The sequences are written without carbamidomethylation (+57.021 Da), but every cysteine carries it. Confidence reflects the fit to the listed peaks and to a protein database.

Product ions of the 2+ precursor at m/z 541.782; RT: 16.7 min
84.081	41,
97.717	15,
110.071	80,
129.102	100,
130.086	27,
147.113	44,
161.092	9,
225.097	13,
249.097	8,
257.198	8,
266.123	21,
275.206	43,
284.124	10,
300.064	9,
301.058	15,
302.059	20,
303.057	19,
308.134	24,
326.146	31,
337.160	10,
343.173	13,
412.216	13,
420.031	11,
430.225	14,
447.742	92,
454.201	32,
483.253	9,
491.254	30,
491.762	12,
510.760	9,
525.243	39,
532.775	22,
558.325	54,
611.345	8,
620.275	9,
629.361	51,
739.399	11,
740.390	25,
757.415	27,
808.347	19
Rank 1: TSHQAPGEKK 99%
Formula: C45H75N15O16 | Intensity explained: 84% | Organism: Homo sapiens | Measured neutral mass: 1081.549 Da
Ion assignments: K-NH3 immonium 84.08, H immonium 110.07, y1-H2O+ 129.10, y1-NH3+ 130.09, y1+ 147.11, a2+ 161.09, SH internal 225.10, y2-H2O+ 257.20, HQ internal 266.12, y2+ 275.21, PGE internal 284.12, b3-H2O+ 308.13, b3+ 326.15, HQA internal 337.16, PGEK internal 412.22, y8++ 447.74, b4+ 454.20, y9++ 491.25, b5+ 525.24, precursor-H2O++ 532.78, y5+ 558.33, y6-H2O+ 611.35, y6+ 629.36, y7-H2O+ 739.40, y7-NH3+ 740.39, y7+ 757.42, b8+ 808.35

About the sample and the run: The sample material stems from Homo sapiens. Sample details: material: healthy skin; clinical group: healthy volunteer. The protease used was trypsin. Spectra from Q Exactive, fragmentation method HCD.